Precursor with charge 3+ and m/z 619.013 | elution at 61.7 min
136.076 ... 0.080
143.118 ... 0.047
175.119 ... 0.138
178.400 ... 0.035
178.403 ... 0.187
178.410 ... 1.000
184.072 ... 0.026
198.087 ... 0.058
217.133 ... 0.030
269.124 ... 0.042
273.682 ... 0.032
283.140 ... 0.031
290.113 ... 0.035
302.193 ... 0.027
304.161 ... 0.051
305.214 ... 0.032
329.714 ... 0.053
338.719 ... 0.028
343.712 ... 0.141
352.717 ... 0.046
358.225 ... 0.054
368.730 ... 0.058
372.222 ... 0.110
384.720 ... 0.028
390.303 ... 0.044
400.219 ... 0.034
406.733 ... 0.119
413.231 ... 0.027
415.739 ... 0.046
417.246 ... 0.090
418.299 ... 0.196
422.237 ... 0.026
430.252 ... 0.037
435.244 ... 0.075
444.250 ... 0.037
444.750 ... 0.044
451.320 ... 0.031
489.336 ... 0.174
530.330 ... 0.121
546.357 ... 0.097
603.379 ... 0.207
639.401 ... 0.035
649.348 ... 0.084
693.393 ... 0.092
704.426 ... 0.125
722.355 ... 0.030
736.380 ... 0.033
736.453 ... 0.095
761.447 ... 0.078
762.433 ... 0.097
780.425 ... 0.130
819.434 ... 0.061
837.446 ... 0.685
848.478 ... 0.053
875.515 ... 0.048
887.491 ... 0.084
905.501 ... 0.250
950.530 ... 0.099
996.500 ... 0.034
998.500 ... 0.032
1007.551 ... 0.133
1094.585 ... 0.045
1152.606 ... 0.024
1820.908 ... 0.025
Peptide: [+304.2071]-IAGGTGSGLGSYLLER (99%)
Mods: a TMTpro tag on the N-terminus
Formula: C75[13C]7H136N20[15N]2O26
Calculated mass: 1854.0172 Da
Bond coverage: 15 of 15
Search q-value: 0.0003
Observed mass: 1854.017 Da
Peptide ends: one end was not made by the enzyme
Residues the ladder does not order: none
Explained peaks: 175.119 (y1) | 304.161 (y2) | 417.246 (y3) | 530.330 (y4) | 693.393 (y5) | 780.425 (y6) | 837.446 (y7) | 950.530 (y8) | 1007.551 (y9) | 1094.585 (y10) | 418.299 (b1) | 489.336 (b2) | 546.357 (b3) | 603.379 (b4) | 704.426 (b5) | 761.447 (b6) | 848.478 (b7) | 905.501 (b8) | 400.219 (y3-NH3) | 819.434 (y7-H2O) | 887.491 (b8-H2O) | 390.303 (a1) | 136.076 (immonium Y) | 305.214 (cleaved tag)

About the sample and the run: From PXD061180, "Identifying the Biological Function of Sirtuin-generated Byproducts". The sample comes from Homo sapiens. Sample details: strain: HCT116; material: cell lysate; extract: soluble fraction after 48-58 °C heat gradient; multiplexed treatments: water control, O-acetyl-ADP-ribose, ADP-ribose, nicotinamide, NAD, AMP (1 mM each). Proteolysis was carried out with trypsin. Instrument and fragmentation method: Orbitrap Fusion Lumos, HCD.